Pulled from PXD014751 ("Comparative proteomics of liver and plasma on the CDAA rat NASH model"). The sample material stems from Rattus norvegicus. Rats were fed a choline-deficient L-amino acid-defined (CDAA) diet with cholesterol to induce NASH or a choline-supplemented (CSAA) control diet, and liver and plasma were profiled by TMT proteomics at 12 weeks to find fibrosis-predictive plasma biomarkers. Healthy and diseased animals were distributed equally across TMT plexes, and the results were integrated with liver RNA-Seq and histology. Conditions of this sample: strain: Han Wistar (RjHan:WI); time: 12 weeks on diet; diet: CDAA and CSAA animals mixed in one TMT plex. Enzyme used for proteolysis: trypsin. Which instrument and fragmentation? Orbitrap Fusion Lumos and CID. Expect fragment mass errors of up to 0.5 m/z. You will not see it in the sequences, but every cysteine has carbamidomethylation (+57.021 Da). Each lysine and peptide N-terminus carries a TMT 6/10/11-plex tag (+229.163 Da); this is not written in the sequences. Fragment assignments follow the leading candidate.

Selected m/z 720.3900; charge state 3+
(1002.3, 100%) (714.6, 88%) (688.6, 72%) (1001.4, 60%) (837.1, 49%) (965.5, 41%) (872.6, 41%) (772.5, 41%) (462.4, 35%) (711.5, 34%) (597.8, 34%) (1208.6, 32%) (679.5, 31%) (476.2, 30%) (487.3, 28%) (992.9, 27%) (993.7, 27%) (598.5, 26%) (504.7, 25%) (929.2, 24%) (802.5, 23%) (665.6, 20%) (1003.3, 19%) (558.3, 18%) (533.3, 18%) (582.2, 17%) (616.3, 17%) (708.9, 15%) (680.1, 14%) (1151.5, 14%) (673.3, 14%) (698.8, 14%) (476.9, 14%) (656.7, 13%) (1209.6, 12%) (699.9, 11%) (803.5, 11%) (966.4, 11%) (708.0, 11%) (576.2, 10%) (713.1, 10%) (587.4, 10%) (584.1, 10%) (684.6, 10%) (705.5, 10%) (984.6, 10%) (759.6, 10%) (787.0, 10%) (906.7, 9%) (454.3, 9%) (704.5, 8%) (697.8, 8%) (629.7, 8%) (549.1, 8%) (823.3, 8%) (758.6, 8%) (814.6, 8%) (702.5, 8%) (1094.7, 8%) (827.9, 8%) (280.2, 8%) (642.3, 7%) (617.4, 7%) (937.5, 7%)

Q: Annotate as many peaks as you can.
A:
m/z 476.2: b(5)²⁺
m/z 487.3: y(4)
m/z 576.2: y(10)²⁺ or b(13)-H2O³⁺
m/z 582.2: b(13)³⁺
m/z 587.4: b(1)
m/z 597.8: b(8)²⁺
m/z 616.3: y(5)
m/z 617.4: y(5) iso1
m/z 673.3: y(12)²⁺
m/z 679.5: b(9)²⁺
m/z 708.0: b(10)²⁺
m/z 714.6: p-H2O³⁺
m/z 772.5: b(11)²⁺
m/z 787.0: y(15)²⁺
m/z 802.5: y(7)
m/z 803.5: y(7) iso1
m/z 814.6: b(4)
m/z 827.9: b(12)-H2O²⁺
m/z 837.1: b(12)²⁺
m/z 872.6: b(13)²⁺
m/z 929.2: b(14)²⁺
m/z 965.5: y(8)
m/z 966.4: y(8) iso1
m/z 1094.7: y(9)
m/z 1151.5: y(10)
m/z 1208.6: y(11)
m/z 1209.6: y(11) iso1

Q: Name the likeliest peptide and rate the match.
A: KIGGHGGEYGEEALQR 99%